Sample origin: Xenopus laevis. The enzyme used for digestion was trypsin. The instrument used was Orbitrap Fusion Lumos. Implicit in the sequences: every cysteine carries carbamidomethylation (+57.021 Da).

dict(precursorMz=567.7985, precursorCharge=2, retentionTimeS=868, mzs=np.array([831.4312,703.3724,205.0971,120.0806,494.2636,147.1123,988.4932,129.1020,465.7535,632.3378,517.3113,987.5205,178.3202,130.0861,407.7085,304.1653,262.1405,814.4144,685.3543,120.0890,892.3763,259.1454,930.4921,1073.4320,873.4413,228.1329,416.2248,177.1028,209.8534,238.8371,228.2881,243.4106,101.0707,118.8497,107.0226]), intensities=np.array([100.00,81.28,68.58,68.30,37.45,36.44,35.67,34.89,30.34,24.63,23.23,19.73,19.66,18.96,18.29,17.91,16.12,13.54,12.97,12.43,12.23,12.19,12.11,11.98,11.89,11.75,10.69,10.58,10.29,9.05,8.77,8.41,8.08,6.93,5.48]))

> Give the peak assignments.
imm. Q: 101.0707
imm. F: 120.0806
y(1)-H2O: 129.1020
y(1)-NH3: 130.0861
y(1): 147.1123
a(2): 177.1028
b(2): 205.0971
VQ internal: 228.1329
y(2): 262.1405
b(3): 304.1653
y(7)-NH3^2: 407.7085
y(7)^2: 416.2248
y(8)^2: 465.7535
y(9)^2: 494.2636
y(4): 517.3113
y(5): 632.3378
y(6)-H2O: 685.3543
y(6): 703.3724
y(7)-NH3: 814.4144
y(7): 831.4312
y(8): 930.4921
y(9): 987.5205
b(9): 988.4932

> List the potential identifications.
FGVQADRVDK
Confidence in the match: very high, 99%